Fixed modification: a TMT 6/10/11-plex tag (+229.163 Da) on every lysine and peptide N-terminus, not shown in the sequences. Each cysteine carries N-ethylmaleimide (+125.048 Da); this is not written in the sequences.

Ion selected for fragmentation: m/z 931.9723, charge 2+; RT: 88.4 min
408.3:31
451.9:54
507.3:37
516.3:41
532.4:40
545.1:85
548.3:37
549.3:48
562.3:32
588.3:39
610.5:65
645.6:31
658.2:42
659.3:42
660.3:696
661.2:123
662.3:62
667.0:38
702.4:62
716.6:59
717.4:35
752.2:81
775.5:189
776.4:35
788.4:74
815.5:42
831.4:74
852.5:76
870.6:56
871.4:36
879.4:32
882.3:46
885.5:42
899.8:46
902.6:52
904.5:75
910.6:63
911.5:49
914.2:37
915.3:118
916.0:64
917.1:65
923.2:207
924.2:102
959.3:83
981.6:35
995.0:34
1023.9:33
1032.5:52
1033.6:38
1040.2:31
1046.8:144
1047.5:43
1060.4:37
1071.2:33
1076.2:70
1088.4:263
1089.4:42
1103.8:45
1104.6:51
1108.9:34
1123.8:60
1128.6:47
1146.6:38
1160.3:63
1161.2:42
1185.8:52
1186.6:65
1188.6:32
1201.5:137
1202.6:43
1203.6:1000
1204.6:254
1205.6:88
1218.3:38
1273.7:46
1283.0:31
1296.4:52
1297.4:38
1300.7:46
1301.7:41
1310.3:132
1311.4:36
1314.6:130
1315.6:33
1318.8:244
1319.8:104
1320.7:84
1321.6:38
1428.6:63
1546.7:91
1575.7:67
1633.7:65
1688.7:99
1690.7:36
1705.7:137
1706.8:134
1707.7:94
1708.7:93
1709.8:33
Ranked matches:
- SCDGNQELLNFLR | near certain, 99%
Modifications: only the fixed ones
Calculated monoisotopic mass: 1861.9195 Da
Mass error: +5.6 ppm
Explained intensity: 55%
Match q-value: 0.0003
Neutral mass: 1861.930 Da
Marked peaks: b2 at 545.1 | y4 at 549.3 | b3 at 660.3 | b3 isotope at 661.2 | y5 at 662.3 | b4 at 717.4 | y6 at 775.5 | y6 isotope at 776.4 | b5 at 831.4 | y7 at 904.5 | parent-H2O++ at 923.2 | b6 at 959.3 | y8 at 1032.5 | y8 isotope at 1033.6 | b7 at 1088.4 | b7 isotope at 1089.4 | y9-H2O at 1128.6 | y9 at 1146.6 | y10-NH3 at 1186.6 | b8 at 1201.5 | b8 isotope at 1202.6 | y10 at 1203.6 | y10 isotope at 1204.6 | y11-H2O at 1300.7 | y11-H2O isotope at 1301.7 | b9 at 1314.6 | b9 isotope at 1315.6 | y11 at 1318.8 | y11 isotope at 1319.8 | b10 at 1428.6 | y12 at 1546.7 | b11 at 1575.7 | b12 at 1688.7

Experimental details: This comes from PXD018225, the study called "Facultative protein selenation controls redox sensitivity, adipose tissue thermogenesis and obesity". Species: Mus musculus. The digesting enzyme was trypsin. The peptide ions were fragmented by CID; the mass spectrometer was LTQ Orbitrap Velos. Low-resolution MS/MS; allow 0.5 m/z on fragment masses.